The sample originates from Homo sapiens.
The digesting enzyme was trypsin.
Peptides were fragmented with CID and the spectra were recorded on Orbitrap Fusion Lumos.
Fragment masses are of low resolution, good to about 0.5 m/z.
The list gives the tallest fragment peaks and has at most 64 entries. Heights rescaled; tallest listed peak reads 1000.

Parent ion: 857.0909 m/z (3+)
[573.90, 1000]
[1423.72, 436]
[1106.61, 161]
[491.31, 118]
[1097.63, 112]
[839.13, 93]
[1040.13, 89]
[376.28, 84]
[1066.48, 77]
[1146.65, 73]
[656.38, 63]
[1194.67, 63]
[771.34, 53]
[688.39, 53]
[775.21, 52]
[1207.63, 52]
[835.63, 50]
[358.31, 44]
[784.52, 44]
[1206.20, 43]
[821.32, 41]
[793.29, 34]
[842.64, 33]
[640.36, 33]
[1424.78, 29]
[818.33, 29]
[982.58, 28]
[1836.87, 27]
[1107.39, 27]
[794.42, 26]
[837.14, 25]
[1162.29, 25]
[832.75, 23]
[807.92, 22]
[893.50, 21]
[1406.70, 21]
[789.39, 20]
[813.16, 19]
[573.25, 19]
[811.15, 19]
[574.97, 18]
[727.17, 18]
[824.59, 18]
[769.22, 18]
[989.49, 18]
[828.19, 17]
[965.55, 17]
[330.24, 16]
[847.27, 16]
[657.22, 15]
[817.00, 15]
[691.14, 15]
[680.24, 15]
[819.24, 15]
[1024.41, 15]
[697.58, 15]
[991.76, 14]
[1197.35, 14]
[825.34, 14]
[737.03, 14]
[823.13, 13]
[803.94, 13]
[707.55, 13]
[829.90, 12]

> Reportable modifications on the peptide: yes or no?
Yes. To report: a TMT 6/10/11-plex tag on the N-terminus and a TMT 6/10/11-plex tag on K20.

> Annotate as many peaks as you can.
376.28 = y1 +K[+229.1629], 491.31 = y2 +D, 1146.65 = y8, 573.90 = y8(2+), 688.39 = y10(2+) +ND, 893.50 = y14(2+), 1106.61 = y19(2+), 640.36 = b4, 784.52 = b6 +GS, 982.58 = b8 +PT, 1194.67 = b10 +PD, 1423.72 = b12 +ND, 1040.13 = b18(2+), 1406.70 = b12-NH3, 1097.63 = b19(2+) or y19-H2O(2+), 1424.78 = b12+i

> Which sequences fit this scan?
1. [+229.1629]-QPGQGSPTPDNDPGRETDDK[+229.1629] (confidence 0.99)